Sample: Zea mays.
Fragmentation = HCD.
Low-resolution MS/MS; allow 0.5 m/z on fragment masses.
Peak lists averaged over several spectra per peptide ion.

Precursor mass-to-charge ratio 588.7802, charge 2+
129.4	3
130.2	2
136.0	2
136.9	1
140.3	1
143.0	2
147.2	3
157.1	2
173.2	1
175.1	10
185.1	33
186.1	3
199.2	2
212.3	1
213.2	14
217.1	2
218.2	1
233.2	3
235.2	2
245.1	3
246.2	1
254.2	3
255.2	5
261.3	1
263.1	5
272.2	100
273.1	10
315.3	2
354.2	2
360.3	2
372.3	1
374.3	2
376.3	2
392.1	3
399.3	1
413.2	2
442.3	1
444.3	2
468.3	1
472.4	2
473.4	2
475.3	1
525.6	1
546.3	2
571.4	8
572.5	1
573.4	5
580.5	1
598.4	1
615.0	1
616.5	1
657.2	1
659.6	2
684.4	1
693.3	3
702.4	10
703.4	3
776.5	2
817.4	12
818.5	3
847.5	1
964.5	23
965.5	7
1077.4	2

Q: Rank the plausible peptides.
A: VLFDEEGDPR - almost certain, 99%

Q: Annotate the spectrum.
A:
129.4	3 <unknown>
130.2	2 <unknown>
136.0	2 <unknown>
136.9	1 <unknown>
140.3	1 <unknown>
143.0	2 <unknown>
147.2	3 <unknown>
157.1	2 <unknown>
173.2	1 <unknown>
175.1	10 <y1>
185.1	33 <a2>
186.1	3 <unknown>
199.2	2 <unknown>
212.3	1 <unknown>
213.2	14 <b2>
217.1	2 <unknown>
218.2	1 <unknown>
233.2	3 <unknown>
235.2	2 <unknown>
245.1	3 <unknown>
246.2	1 <unknown>
254.2	3 <y2-H2O>
255.2	5 <y2-NH3>
261.3	1 <unknown>
263.1	5 <unknown>
272.2	100 <y2>
273.1	10 <unknown>
315.3	2 <unknown>
354.2	2 <unknown>
360.3	2 <unknown>
372.3	1 <unknown>
374.3	2 <unknown>
376.3	2 <unknown>
392.1	3 <unknown>
399.3	1 <unknown>
413.2	2 <unknown>
442.3	1 <unknown>
444.3	2 <y4>
468.3	1 <unknown>
472.4	2 <unknown>
473.4	2 <unknown>
475.3	1 <unknown>
525.6	1 <unknown>
546.3	2 <unknown>
571.4	8 <unknown>
572.5	1 <unknown>
573.4	5 <y5>
580.5	1 <unknown>
598.4	1 <unknown>
615.0	1 <unknown>
616.5	1 <unknown>
657.2	1 <unknown>
659.6	2 <unknown>
684.4	1 <unknown>
693.3	3 <unknown>
702.4	10 <y6>
703.4	3 <y6 M+1>
776.5	2 <unknown>
817.4	12 <y7>
818.5	3 <y7 M+1>
847.5	1 <unknown>
964.5	23 <y8>
965.5	7 <y8 M+1>
1077.4	2 <y9>

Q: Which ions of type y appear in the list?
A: y1, y2, y4, y5, y6, y7, y8 and y9.